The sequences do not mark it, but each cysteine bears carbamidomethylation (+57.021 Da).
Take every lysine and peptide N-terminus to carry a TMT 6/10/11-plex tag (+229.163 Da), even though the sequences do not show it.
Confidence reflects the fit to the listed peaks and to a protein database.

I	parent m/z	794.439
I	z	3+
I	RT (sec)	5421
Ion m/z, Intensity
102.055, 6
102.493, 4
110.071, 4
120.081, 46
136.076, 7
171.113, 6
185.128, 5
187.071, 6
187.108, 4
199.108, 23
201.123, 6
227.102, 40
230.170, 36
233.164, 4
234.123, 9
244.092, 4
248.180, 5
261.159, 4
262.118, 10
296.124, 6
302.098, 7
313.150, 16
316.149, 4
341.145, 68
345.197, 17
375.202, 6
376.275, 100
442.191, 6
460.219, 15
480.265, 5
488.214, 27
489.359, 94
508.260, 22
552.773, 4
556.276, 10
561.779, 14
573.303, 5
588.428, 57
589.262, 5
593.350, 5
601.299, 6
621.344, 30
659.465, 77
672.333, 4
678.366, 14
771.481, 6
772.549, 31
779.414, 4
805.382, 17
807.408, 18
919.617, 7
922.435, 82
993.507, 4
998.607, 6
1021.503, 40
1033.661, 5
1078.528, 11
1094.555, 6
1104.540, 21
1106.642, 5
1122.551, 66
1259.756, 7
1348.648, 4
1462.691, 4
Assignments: imm. E at 102.055 | imm. F at 120.081 | imm. Y at 136.076 | int IG at 171.113 | int LA at 185.128 | int GE at 187.071 | int TP at 199.108 | int VT at 201.123 | int PE at 227.102 | cleaved tag at 230.170 | int FL-CO at 233.164 | int NF-CO at 234.123 | int EN at 244.092 | int FL at 261.159 | int NF at 262.118 | int GED at 302.098 | int DVT at 316.149 | int PEN at 341.145 | b1 at 345.197 | int NFL at 375.202 | y1 at 376.275 | int TPEN at 442.191 | a2 at 480.265 | int PENF at 488.214 | y2 at 489.359 | b2 at 508.260 | y3 at 588.428 | a3 at 593.350 | int PENFL at 601.299 | b3 at 621.344 | y4 at 659.465 | int PENFLA at 672.333 | b4 at 678.366 | y5 at 772.549 | a5 at 779.414 | b5 at 807.408 | y6 at 919.617 | b6 at 922.435 | a7 at 993.507 | b7 at 1021.503 | y7 at 1033.661 | a8 at 1094.555 | b8-H2O at 1104.540 | b8 at 1122.551 | y9 at 1259.756 | b10 at 1348.648 | b11 at 1462.691
Assignment: DYIGEDVTPENFLAVLK
Probability correct: 99%
PTMs: only the fixed ones
Theoretical neutral mass: 2380.2932 Da
Bond coverage: 15 of 16
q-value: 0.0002
Protein: Legumain (LGMN, I3KU82)
Protein positions: 104-120
Organism: Oreochromis niloticus
Measured neutral mass: 2380.295 Da
Residues the ladder does not order: P9-E10

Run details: The sample comes from Oreochromis niloticus niloticus. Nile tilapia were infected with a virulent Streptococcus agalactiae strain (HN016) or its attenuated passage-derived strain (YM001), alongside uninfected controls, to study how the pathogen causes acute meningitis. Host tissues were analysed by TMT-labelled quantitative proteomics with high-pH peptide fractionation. Conditions of this sample: fraction: 10. Enzyme used for proteolysis: trypsin. Mass spectrometer Q Exactive, fragmentation HCD.